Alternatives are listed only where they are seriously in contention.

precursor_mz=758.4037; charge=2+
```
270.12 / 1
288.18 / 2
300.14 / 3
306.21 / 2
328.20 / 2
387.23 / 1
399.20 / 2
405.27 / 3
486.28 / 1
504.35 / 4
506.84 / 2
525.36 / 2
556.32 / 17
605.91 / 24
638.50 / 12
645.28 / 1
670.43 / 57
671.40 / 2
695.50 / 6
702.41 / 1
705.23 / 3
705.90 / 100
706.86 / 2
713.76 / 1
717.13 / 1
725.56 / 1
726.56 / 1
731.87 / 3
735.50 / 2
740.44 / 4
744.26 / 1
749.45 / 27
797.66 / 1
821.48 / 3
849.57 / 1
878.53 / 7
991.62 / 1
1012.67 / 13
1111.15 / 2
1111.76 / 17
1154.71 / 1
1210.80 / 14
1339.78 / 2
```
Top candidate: [TMTpro]-GYLGPGYVVEAS, probability 0.99
Mass error: -0.9 ppm | Explained intensity: 33% | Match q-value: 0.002 | Species: Streptomyces venezuelae | Precursor neutral mass: 1514.793 Da | Order not fixed by the main ion series: G1-Y2, P5-G6, A11-S12
Fragment ions: y3-H2O at 288.18; y3 at 306.21; y4 at 405.27; y5 at 504.35; b2 at 525.36; b3 at 638.50; b4 at 695.50; precursor-H2O++ at 749.45; y8 at 821.48; b6 at 849.57; y9 at 878.53; b7 at 1012.67; b8 at 1111.76; b9 at 1210.80; b10 at 1339.78

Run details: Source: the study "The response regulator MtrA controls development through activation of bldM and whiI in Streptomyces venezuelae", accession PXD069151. The sample was taken from Streptomyces venezuelae. Sample details: strain: NRRL B-65442; material: mycelium from agar colonies; time: 5 days; mixed channels: wild type and mtrA deletion, each on MYM agar and R2YE agar; genome: NZ_CP018074.1. Enzymatic digestion was performed using trypsin. Measured on Orbitrap Eclipse (CID). Expect fragment mass errors of up to 0.5 m/z.